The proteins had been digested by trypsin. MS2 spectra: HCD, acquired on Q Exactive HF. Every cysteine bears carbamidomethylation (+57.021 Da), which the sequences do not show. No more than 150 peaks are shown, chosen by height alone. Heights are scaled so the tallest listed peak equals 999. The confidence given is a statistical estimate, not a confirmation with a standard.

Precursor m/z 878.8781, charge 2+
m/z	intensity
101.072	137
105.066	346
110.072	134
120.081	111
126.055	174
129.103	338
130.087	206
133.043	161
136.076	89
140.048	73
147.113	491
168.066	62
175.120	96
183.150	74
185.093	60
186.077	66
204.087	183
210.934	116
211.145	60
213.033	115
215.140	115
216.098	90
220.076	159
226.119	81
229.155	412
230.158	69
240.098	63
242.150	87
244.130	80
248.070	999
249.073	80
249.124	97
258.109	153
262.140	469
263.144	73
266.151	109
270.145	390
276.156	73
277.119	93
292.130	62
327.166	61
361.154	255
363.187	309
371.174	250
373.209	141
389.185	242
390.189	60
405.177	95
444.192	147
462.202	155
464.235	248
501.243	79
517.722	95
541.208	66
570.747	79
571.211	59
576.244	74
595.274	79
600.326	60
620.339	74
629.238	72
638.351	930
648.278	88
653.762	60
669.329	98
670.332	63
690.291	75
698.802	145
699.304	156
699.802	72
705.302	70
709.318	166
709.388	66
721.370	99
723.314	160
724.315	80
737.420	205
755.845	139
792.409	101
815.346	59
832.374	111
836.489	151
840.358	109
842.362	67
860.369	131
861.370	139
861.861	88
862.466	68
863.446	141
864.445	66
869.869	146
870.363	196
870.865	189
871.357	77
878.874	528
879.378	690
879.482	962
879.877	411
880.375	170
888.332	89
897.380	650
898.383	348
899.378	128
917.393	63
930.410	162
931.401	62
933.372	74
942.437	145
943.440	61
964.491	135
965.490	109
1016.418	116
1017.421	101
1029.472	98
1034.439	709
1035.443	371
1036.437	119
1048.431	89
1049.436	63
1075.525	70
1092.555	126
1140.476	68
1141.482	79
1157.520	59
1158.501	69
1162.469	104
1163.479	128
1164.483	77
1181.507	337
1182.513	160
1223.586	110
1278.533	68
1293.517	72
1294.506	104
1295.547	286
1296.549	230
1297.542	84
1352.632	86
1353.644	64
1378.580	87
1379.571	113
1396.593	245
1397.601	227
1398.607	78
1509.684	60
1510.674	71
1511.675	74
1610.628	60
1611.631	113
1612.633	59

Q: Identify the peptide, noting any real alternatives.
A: {"SCLTNFHGMNMTTDK": 0.99}

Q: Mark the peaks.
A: b_2 at 248.070; y_9 at 1034.439; p++ M+1 at 879.378; y_8 at 897.380; p++ at 878.874; y_1 at 147.113; y_2 at 262.140; p++ M+2 at 879.877; y_9 M+1 at 1035.443; y_8 M+1 at 898.383; y_1-H2O at 129.103; y_10 at 1181.507; y_3 at 363.187; y_11 at 1295.547; b_3 at 361.154; y_4 at 464.235; y_12 at 1396.593; y_11 M+1 at 1296.549; y_12 M+1 at 1397.601; y_1-NH3 at 130.087; p-NH3++ at 870.363; p-NH3++ M+1 at 870.865; p++ M+3 at 880.375; y_6 at 709.318; imm. C(cam) at 133.043; b_6 at 723.314; y_10 M+1 at 1182.513; a_2 at 220.076; y_12++ M+1 at 699.304; b_4 at 462.202; b_4-H2O at 444.192; p-H2O++ at 869.869; y_12++ at 698.802; b_7 M+1 at 861.370; imm. H at 110.072; b_7 at 860.369; b_10 M+1 at 1163.479; y_9-H2O at 1016.418; int. LT at 215.140; y_12-NH3 at 1379.571; b_14 M+1 at 1611.631; imm. F at 120.081; a_7 at 832.374; y_7 at 840.358; b_10 at 1162.469; y_9-H2O M+1 at 1017.421; y_9++ at 517.722; int. TN at 216.098; b_9 at 1048.431; y_11++ at 648.278; y_12-H2O at 1378.580; y_11 M+2 at 1297.542; y_2-H2O at 244.130; b_2 M+1 at 249.073; b_6 M+1 at 724.315; y_5 at 595.274; y_12 M+2 at 1398.607; b_10 M+2 at 1164.483; y_12-NH3++ at 690.291; y_13 M+2 at 1511.675; b_5 at 576.244; y_2 M+1 at 263.144; y_12++ M+2 at 699.802; b_11 at 1293.517; y_13 M+1 at 1510.674; b_6-H2O at 705.302; y_11-NH3 at 1278.533; b_7-H2O at 842.362; b_9 M+1 at 1049.436; b_8 at 917.393; b_14 at 1610.628; y_13 at 1509.684; b_14 M+2 at 1612.633

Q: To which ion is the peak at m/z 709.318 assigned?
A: m/z 709.318 is identified as y_6, representing the last 6 residues (NMTTDK), charge 1+.

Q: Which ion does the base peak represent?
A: The ion b_2 gives the peak at m/z 248.070; it corresponds to the first 2 residues (SC), charge 1+.